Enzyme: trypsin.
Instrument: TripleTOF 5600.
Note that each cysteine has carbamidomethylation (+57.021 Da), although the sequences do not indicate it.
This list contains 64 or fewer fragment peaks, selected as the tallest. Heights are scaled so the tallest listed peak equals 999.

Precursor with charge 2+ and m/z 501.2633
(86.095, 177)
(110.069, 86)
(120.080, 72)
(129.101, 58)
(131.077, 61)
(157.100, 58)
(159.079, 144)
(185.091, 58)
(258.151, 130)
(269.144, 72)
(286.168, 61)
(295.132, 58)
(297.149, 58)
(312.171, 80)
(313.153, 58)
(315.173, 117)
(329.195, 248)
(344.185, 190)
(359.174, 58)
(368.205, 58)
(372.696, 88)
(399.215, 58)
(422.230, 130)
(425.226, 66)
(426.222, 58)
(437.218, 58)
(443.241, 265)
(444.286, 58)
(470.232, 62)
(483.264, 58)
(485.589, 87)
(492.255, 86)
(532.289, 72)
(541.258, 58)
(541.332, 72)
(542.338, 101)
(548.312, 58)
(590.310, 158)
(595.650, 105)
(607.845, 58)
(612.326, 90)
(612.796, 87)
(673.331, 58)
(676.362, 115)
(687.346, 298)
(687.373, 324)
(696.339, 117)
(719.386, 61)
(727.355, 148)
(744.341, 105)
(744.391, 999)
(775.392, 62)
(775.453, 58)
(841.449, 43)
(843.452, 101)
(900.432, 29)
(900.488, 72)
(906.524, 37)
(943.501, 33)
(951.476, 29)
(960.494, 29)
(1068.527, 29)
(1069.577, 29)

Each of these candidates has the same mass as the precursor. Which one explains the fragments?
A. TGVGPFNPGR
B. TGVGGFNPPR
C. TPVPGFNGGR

Candidate A. Matched ions (b and y): 10 for A, 8 for B and 0 for C.

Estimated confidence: very high, 99%
Assignments:
m/z 329.195: y3
m/z 443.241: y4
m/z 590.310: y5
m/z 344.185: y6^2
m/z 744.391: y7
m/z 372.696: y7^2
m/z 843.452: y8
m/z 422.230: y8^2
m/z 159.079: b2
m/z 673.331: b7
m/z 312.171: y3-17
m/z 425.226: y4-18
m/z 727.355: y7-17
m/z 492.255: precursor-18^2
m/z 157.100: int GV
m/z 359.174: int PFN
m/z 120.080: imm(F)